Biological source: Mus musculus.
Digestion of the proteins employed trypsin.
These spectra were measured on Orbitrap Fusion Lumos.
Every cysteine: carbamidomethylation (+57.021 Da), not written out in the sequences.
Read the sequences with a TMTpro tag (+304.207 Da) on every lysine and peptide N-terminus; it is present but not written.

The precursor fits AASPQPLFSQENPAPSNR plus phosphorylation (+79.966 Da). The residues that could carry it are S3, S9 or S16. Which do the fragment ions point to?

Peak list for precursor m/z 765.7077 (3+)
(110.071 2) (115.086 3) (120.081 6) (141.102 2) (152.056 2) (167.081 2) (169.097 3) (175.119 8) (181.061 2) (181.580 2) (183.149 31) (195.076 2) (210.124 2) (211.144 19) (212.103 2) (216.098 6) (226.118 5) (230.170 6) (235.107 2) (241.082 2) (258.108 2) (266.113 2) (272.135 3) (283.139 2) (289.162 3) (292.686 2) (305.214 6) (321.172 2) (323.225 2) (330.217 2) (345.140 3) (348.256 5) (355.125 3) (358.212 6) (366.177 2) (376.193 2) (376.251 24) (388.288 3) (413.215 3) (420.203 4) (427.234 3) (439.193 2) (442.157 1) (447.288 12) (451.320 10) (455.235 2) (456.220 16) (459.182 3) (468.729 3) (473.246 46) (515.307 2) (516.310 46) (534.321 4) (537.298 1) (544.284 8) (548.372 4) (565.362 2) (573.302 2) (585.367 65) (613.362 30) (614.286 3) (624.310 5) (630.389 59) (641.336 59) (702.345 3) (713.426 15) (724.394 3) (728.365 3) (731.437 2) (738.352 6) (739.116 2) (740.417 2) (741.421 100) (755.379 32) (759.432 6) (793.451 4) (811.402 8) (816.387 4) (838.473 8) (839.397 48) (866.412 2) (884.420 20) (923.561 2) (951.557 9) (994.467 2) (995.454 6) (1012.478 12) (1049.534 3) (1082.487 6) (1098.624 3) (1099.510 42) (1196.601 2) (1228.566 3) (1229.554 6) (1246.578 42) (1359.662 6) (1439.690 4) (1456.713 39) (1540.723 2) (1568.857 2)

Agreement with b5 at 839.397, y10 at 1099.510 and y11 at 1246.578 is found for S3 but not for S9. For y4 at 473.246, y6 at 641.336 and b5 at 839.397, S3 gives a match and placement on S16 gives none. AAS[+79.9663]PQPLFSQENPAPSNR, with S3 as the site.

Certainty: 0.99
Fragment assignments:
imm F	120.081
internal PA-CO	141.102
internal PA	169.097
y1	175.119
internal PL-CO	183.149
internal PL	211.144
internal NP	212.103
internal SQ	216.098
internal PQ	226.118
internal FS	235.107
internal QE	258.108
y2-NH3	272.135
internal NPA	283.139
y2	289.162
intact tag	305.214
y6++	321.172
internal SQE	345.140
a1	348.256
internal PLF	358.212
y3	376.193
b1	376.251
b2	447.288
y4-H2O	455.235
y4-NH3	456.220
internal SQEN	459.182
y4	473.246
b3-H3PO4	516.310
y5	544.284
internal PLFSQ	573.302
b4-H3PO4	613.362
b3	614.286
y6-NH3	624.310
y6	641.336
internal PLFSQE	702.345
y7-NH3	738.352
b5-H3PO4	741.421
y7	755.379
a5	811.402
b6-H3PO4	838.473
b5	839.397
y8-H2O	866.412
y8	884.420
b7-H3PO4	951.557
y9-H2O	994.467
y9-NH3	995.454
y9	1012.478
b7	1049.534
y10-NH3	1082.487
b8-H3PO4	1098.624
y10	1099.510
b8	1196.601
y11-H2O	1228.566
y11-NH3	1229.554
y11	1246.578
y12	1359.662
y13-NH3	1439.690
y13	1456.713
b11	1540.723